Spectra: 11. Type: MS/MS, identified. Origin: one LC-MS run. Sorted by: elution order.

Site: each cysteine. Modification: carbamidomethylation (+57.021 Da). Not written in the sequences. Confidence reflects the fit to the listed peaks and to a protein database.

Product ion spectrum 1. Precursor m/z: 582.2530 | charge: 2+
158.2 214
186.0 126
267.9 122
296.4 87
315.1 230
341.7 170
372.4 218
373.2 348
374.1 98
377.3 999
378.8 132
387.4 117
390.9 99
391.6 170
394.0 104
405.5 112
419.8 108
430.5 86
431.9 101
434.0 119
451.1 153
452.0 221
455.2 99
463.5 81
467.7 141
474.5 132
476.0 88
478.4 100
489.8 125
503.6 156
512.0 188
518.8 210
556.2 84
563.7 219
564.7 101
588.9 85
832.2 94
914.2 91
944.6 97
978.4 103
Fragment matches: y3 +PQK (372.4); y8 (978.4); y8^2 (489.8); b2 +NA (186.0); b3 +E (315.1); a2 (158.2)
Interpretation: NAEQSDM(ox)PQK (confidence 90%)

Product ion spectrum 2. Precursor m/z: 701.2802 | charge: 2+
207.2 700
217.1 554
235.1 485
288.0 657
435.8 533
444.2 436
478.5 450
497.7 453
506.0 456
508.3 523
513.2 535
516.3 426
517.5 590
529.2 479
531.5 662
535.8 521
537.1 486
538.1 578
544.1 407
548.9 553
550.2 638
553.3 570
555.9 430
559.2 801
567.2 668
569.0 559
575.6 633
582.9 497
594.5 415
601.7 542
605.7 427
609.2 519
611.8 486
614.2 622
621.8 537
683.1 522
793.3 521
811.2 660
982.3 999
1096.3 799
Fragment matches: y5 (609.2); y7 +SD (811.2); y9 +GN (982.3); y10 +N (1096.3); y10^2 (548.9); b2 +FS (235.1); b8 (793.3); b2-H2O (217.1); b3-H2O (288.0); a2 (207.2)
Interpretation: FSANGNSDGEM(ox)EK (confidence 90%)

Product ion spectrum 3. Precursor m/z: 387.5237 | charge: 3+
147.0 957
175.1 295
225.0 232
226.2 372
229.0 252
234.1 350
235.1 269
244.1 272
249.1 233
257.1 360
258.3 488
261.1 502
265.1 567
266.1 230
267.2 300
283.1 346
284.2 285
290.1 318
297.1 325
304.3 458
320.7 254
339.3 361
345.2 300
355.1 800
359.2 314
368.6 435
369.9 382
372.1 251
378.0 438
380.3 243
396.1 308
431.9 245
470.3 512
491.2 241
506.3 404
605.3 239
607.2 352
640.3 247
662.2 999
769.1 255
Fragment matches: y1 +K (147.0); y2 +N (261.1); y5 +HLE (640.3); y6 +E (769.1); y2-NH3 (244.1); y3-H2O (372.1); y5^2 or b5-H2O^2 (320.7)
Interpretation: VYEEHLENK (confidence 95%)

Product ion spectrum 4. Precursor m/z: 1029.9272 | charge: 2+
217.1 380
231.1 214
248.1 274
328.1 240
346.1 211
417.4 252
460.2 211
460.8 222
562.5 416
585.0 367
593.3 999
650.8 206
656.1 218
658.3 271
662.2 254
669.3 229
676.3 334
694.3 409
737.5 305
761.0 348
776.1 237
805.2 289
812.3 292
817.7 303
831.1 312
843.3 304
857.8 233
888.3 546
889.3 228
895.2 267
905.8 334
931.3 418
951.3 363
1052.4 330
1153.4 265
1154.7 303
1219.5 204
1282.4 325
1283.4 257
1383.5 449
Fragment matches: y2 +TK (248.1); y5 +DTE (593.3); y6 +T (694.3); y8 +EQ (951.3); y9 +T (1052.4); y10 +T (1153.4); y11 +E (1282.4); y12 +T (1383.5); y15^2 +NSE (857.8); b2 +TD (217.1); b3 +E (346.1); b6 +NSE (676.3); y2-NH3 (231.1); y7-NH3 (805.2); b3-H2O (328.1); b6-H2O (658.3); b8-H2O (888.3); b11-H2O (1219.5); b4 or y4-H2O (460.2); y11+i (1283.4)
Interpretation: TDENSETETTEQTDTETK (confidence 99%)

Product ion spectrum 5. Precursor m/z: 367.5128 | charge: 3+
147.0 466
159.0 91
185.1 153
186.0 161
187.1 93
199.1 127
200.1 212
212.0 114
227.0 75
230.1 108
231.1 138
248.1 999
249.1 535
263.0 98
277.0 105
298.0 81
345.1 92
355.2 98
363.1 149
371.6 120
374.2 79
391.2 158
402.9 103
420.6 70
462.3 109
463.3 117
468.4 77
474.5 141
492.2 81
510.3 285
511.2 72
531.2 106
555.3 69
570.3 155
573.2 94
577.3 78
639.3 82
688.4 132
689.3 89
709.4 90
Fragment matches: y1 +K (147.0); y2 +T (248.1); y3 +D (363.1); y4 +F (510.3); y6 +AK (709.4); y6^2 (355.2); b2 +FE (277.0); b4 +DA (463.3); y2-H2O (230.1); y3-H2O (345.1); y8-H2O^2 (468.4); b3-H2O (374.2); b5-H2O (573.2); y4+i (511.2)
Interpretation: FEDAKFDTK (confidence 99%)

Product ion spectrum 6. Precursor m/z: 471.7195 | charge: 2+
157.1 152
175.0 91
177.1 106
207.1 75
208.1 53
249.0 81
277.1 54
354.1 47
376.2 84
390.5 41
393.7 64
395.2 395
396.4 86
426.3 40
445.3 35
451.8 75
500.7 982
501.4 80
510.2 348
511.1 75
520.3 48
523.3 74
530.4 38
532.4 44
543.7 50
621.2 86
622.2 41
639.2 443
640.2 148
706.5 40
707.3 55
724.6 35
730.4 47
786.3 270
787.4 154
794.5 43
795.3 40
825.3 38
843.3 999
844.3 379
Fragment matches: y1 +R (175.0); y3 +GY (395.2); y4 +D (510.2); y5 +E (639.2); y6 +F (786.3); y6^2 (393.7); y7 +G (843.3); b2 +VG (157.1); y5-H2O (621.2); y7-H2O (825.3); y4+i (511.1); y5+i (640.2); y6+i (787.4); y7+i (844.3)
Interpretation: VGFEDGYR (confidence 99%)

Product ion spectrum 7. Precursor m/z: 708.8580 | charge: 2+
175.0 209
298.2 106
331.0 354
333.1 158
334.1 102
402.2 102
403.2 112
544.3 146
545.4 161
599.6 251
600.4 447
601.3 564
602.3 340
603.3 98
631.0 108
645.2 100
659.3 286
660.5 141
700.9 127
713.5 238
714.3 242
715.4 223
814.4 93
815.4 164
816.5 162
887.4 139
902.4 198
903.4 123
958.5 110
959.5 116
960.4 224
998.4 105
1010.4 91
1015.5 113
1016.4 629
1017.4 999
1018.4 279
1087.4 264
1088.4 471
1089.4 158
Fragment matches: y3 +SAR (333.1); y6 +GPI (600.4); y7 +I (713.5); y8 +T (814.4); y10 +GS (958.5); y11 +G (1015.5); b3 +SDQ (331.0); b4 +A (402.2); y11-NH3 (998.4); y1 or a2 (175.0)
Interpretation: SDQAGGSTIGPISAR (confidence 99%)

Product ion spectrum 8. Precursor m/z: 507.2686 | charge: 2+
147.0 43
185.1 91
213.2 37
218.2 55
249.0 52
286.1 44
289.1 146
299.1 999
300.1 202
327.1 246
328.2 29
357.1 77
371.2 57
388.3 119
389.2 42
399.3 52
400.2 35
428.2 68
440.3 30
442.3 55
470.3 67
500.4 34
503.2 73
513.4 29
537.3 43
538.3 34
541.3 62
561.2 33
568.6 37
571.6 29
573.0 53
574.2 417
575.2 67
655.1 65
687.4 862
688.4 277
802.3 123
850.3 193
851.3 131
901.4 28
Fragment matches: y1 +K (147.0); y2 +A (218.2); y3 +A (289.1); y4 +V (388.3); y5 +D (503.2); y6 +A (574.2); y7 +L (687.4); y8 +Y (850.3); b2 +YY (327.1); b3 +L (440.3); y4-NH3 (371.2); a2 (299.1); y4+i (389.2); y6+i (575.2); y7+i (688.4); y8+i (851.3)
Interpretation: YYLADVAAK (confidence 99%)

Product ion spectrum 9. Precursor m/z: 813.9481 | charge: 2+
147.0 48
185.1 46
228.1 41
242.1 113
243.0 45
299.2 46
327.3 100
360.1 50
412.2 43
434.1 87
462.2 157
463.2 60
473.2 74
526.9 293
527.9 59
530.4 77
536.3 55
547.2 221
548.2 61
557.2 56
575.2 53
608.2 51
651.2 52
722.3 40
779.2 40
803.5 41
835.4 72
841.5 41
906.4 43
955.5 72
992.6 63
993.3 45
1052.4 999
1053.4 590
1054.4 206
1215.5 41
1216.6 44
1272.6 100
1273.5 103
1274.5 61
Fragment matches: y1 +K (147.0); y8 (841.5); y10 +GG (955.5); y11 +P (1052.4); y11^2 (526.9); y12 +Y (1215.5); y12^2 (608.2); y13 +G (1272.6); b2 +AI (185.1); b3 +G (242.1); b5 +LG (412.2); b6 +Y (575.2); b6-H2O (557.2); a4 (327.3); a6 (547.2); y11+i (1053.4)
Interpretation: AIGLGYPGGPQVDALAK (confidence 99%)

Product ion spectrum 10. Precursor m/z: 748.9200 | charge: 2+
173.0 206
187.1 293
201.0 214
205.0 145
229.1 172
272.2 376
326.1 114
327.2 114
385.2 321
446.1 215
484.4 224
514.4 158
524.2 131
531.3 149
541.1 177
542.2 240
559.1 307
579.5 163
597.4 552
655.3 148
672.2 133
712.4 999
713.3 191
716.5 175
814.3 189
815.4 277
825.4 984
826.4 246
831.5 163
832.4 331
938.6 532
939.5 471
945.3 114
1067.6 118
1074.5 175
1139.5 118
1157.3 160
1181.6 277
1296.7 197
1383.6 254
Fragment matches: y2 +PR (272.2); y3 +L (385.2); y4 +V (484.4); y5 +I (597.4); y6 +D (712.4); y7 +I (825.4); y8 +L (938.6); y9 +E (1067.6); y10 +N (1181.6); y11 +D (1296.7); y12 +S (1383.6); b2 +IS (201.0); b5 +DNE (559.1); b6 +L (672.2); b5-H2O (541.1); b5-NH3 (542.2); b6-NH3 (655.3); a2 (173.0); a5 (531.3); y6+i (713.3); y7+i (826.4)
Interpretation: ISDNELIDIVLPR (confidence 99%)

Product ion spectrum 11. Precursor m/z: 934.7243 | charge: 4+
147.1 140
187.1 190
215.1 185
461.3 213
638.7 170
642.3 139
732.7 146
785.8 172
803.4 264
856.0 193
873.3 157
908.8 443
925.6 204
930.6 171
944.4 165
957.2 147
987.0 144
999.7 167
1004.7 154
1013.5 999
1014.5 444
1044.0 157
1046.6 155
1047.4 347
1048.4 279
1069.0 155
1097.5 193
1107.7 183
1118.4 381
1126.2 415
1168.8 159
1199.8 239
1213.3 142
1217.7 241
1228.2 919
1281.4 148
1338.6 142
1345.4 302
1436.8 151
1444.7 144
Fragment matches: y1 +K (147.1); y4 +QSV (461.3); y7 +NDI (803.4); y9 +IM (1047.4); y10 +A (1118.4); y12 +GY (1338.6); y16^2 (856.0); b2 +TL (215.1); b18^2 (908.8); b19^2 +P (957.2); b20^2 +L (1013.5); b22^2 +PA (1097.5); b23^2 +G (1126.2); b24^2 +F (1199.8); b25^2 +G (1228.2); b27^2 +YA (1345.4); y27-H2O^2 (1444.7); b20-H2O^2 (1004.7); a2 (187.1); y9+i (1048.4)
Interpretation: TLATLTATGQDKSHAGFDPLPAGFGYAIMNDIQSVK (confidence 90%)

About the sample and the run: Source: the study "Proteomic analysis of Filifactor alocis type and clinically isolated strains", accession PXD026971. The sample was obtained from Filifactor alocis. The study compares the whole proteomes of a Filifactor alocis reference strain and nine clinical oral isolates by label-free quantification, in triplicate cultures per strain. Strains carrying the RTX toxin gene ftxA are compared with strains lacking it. Sample details: material: cells; medium: fastidious anaerobe agar; time: 3 days; extract: tryptic digest (PreOmics iST). Digestion protease: trypsin. Acquisition: HCD on Orbitrap Fusion. The fragment scans are low resolution (about ±0.5 m/z).